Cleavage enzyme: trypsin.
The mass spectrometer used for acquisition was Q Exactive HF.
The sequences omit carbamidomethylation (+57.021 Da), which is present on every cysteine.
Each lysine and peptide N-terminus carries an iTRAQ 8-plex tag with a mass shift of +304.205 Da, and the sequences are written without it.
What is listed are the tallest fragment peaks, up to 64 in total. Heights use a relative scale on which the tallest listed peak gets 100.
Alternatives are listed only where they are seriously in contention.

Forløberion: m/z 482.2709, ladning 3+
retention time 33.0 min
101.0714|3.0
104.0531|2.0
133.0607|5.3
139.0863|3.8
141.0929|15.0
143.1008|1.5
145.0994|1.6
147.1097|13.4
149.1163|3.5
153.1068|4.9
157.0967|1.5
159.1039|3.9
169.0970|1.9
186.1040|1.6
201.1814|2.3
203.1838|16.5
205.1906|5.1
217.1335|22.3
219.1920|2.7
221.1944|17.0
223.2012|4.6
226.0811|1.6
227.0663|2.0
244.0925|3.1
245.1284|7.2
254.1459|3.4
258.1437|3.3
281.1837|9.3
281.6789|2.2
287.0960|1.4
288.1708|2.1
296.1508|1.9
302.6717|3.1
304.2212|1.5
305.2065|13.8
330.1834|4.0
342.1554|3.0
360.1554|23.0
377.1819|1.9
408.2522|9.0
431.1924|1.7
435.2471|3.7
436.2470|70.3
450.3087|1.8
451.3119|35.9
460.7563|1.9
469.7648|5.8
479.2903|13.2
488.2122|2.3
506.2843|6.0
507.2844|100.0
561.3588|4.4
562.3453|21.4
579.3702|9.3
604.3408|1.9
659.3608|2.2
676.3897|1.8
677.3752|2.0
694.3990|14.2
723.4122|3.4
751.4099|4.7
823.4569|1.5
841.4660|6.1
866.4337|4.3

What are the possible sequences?
MAPFDQK (confident)

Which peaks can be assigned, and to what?
Imm-Q	101.0714
Imm-M	104.0531
int. AP	169.0970
int. PF-CO	217.1335
int. DQ	244.0925
int. PF	245.1284
y2-NH3++	281.6789
int. PFD	360.1554
a1	408.2522
int. APFD	431.1924
b1	436.2470
y1	451.3119
y5-H2O++	460.7563
y5++	469.7648
a2	479.2903
int. PFDQ	488.2122
b2	507.2844
y2-H2O	561.3588
y2-NH3	562.3453
y2	579.3702
b3	604.3408
y3-H2O	676.3897
y3-NH3	677.3752
y3	694.3990
a4	723.4122
b4	751.4099
y4-H2O	823.4569
y4	841.4660
b5	866.4337

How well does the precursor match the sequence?
-6.7 ppm, based on a calculated m/z of 482.2741.